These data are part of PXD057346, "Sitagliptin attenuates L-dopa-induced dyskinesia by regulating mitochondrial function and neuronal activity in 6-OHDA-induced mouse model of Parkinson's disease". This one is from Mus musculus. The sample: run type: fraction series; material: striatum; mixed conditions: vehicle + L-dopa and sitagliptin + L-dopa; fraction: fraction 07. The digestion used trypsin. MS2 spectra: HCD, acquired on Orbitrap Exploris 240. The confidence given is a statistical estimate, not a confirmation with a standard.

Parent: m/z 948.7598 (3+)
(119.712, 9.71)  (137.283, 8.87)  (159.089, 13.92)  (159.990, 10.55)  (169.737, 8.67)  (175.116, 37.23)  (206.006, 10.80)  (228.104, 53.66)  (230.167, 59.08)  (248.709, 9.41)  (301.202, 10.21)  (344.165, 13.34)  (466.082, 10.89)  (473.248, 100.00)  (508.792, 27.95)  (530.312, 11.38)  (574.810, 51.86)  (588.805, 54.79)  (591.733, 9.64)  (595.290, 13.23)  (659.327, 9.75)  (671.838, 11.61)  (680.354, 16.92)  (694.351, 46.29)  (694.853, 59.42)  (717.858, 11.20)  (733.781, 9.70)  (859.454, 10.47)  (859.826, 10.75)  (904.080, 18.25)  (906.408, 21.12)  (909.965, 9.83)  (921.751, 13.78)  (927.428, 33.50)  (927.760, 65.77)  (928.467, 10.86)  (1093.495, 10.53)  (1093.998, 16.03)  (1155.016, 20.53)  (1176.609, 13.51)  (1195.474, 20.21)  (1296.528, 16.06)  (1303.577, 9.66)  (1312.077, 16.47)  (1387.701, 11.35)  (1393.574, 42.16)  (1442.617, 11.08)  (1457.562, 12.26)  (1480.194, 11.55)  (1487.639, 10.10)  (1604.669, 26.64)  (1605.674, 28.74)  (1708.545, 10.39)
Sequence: (+229.16)-AGDWK(+229.16)C(+57.02)PNPTC(+57.02)ENM(+15.99)NFSWR (confidence 0.90)
Elemental formula: C117[13C]8H184N32[15N]2O36S3
Calculated monoisotopic mass: 2843.2984 Da
Precursor error: -14.3 ppm
Matched intensity: 63%
Bonds covered: 8 of 18
Order not fixed by the main ion series: G2-D3, P7-N8, P9-N15, F16-W18
What each peak is: 473.248 -> b3; 927.760 -> p-CH4SO^3 isotope; 694.853 -> b8^2 isotope; 230.167 -> intact tag; 588.805 -> b6^2; 694.351 -> b8^2; 1393.574 -> y11-CH4SO; 175.116 -> y1; 927.428 -> p-CH4SO^3; 1605.674 -> y13-CH4SO isotope; 508.792 -> b5^2; 1604.669 -> y13-CH4SO; 906.408 -> y7-CH4SO; 1195.474 -> y9-CH4SO; 1296.528 -> y10-CH4SO; 159.089 -> Imm-W; 1176.609 -> b6; 344.165 -> y2-NH3; 595.290 -> y4; 1457.562 -> y11; 1387.701 -> b8; 301.202 -> b1; 659.327 -> b4